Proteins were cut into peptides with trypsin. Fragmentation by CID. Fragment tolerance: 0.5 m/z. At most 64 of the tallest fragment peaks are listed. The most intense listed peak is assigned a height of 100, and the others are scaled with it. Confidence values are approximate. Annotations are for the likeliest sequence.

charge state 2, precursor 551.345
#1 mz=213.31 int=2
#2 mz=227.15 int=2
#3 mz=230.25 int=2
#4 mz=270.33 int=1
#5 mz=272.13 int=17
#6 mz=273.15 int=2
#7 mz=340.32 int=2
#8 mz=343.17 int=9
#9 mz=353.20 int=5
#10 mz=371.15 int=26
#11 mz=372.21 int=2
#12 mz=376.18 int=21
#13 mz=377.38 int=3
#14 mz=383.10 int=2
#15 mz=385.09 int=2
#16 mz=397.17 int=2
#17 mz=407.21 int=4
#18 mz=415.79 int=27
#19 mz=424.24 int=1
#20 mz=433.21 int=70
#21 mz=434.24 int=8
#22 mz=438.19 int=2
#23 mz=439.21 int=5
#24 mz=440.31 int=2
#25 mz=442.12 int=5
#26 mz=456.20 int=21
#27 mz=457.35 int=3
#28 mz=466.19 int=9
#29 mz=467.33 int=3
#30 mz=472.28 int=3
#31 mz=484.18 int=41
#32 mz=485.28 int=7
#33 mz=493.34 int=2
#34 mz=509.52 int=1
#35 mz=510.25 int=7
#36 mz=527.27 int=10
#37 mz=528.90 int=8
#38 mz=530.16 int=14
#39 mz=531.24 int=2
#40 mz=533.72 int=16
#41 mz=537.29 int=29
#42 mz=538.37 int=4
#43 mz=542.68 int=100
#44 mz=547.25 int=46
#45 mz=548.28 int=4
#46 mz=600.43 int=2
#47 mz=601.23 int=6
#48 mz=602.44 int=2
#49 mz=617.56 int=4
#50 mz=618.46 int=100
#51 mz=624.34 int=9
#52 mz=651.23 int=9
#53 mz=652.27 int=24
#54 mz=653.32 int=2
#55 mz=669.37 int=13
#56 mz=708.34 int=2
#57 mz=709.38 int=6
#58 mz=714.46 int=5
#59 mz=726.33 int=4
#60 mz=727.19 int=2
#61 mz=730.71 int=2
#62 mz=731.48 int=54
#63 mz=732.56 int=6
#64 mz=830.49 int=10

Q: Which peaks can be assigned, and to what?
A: 376.18 = y1; 433.21 = y2; 547.25 = y3; 618.46 = y4; 731.48 = y5; 830.49 = y6; 415.79 = y6(2+); 472.28 = y7(2+); 272.13 = b3; 371.15 = b4; 484.18 = b5; 669.37 = b7; 726.33 = b8; 601.23 = y4-NH3; 714.46 = y5-NH3; 353.20 = b4-H2O; 466.19 = b5-H2O; 537.29 = b6-H2O; 652.27 = b7-NH3; 708.34 = b8-H2O; 709.38 = b8-NH3; 343.17 = a4; 527.27 = a6; 542.68 = parent-H2O(2+); 372.21 = b4 13C; 434.24 = y2 13C; 467.33 = b5-H2O 13C; 485.28 = b5 13C; 538.37 = b6-H2O 13C; 548.28 = y3 13C; 653.32 = b7-NH3 13C; 727.19 = b8 13C; 732.56 = y5 13C

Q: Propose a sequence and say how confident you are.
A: TGIVLANGK(+229.16)
Estimated confidence: 99%

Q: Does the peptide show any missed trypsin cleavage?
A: Missed cleavages: none.

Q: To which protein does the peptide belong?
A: Microtubule-associated protein 1A (Map1a, Q9QYR6, Mus musculus), residues 227 to 235.

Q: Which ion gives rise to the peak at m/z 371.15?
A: The peak at m/z 371.15 comes from b4, that is, the first 4 residues (TGIV), charge 1+.

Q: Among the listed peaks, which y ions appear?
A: y1, y2, y3, y4, y5, y6 and y7.